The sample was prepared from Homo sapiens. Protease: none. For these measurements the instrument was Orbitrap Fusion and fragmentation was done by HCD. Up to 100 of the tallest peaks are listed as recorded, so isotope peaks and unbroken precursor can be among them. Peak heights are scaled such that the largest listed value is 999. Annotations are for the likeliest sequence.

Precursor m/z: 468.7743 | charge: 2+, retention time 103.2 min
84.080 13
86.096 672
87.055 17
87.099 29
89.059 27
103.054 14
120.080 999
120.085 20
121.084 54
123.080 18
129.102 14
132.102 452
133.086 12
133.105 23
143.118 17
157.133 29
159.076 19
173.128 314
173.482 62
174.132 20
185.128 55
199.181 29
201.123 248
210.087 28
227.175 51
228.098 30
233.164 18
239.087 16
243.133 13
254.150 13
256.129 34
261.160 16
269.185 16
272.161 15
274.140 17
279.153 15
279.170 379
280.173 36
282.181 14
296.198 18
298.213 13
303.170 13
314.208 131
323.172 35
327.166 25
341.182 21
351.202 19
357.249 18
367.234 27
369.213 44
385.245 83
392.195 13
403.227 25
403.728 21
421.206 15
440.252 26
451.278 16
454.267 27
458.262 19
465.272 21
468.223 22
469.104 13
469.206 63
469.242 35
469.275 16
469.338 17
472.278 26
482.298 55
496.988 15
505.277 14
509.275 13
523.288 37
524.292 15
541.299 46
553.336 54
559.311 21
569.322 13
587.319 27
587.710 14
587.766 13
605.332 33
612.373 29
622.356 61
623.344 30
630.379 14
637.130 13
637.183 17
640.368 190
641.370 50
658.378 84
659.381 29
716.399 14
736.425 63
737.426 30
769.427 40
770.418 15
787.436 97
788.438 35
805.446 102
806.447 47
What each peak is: 86.096 = L/I immonium | 87.099 = L/I immonium 13C | 120.080 = F immonium | 121.084 = F immonium 13C | 132.102 = y1 | 133.105 = y1 13C | 157.133 = internal LA-CO | 159.076 = internal AS | 173.128 = a2 | 174.132 = a2 13C | 185.128 = internal LA | 199.181 = internal LL-CO | 201.123 = b2 | 227.175 = internal LL | 254.150 = internal LAS-H2O | 256.129 = internal SSV-H2O | 261.160 = y2-H2O | 272.161 = internal LAS | 274.140 = internal SSV | 279.170 = y2 | 280.173 = y2 13C | 296.198 = b3-H2O | 298.213 = internal LLA | 314.208 = b3 | 357.249 = a4 | 367.234 = b4-H2O | 385.245 = b4 | 421.206 = internal SSVF | 454.267 = b5-H2O | 465.272 = y4 | 472.278 = b5 | 541.299 = b6-H2O | 559.311 = b6 | 605.332 = y6-H2O | 623.344 = y6 | 630.379 = a7 | 640.368 = b7-H2O | 641.370 = b7-H2O 13C | 658.378 = b7 | 659.381 = b7 13C | 736.425 = y7 | 737.426 = y7 13C | 787.436 = b8-H2O | 788.438 = b8-H2O 13C | 805.446 = b8 | 806.447 = b8 13C
Match: SLLASSVFL
Reliability: 99%
Not ruled out: nothing close
PTMs: none
Precursor mass error: +1.3 ppm
Intensity explained: 79%
Protein match: Adenylate cyclase type 6 (ADCY6, O43306)
Taxon: Homo sapiens
Order not shown by the fragments: S1-L2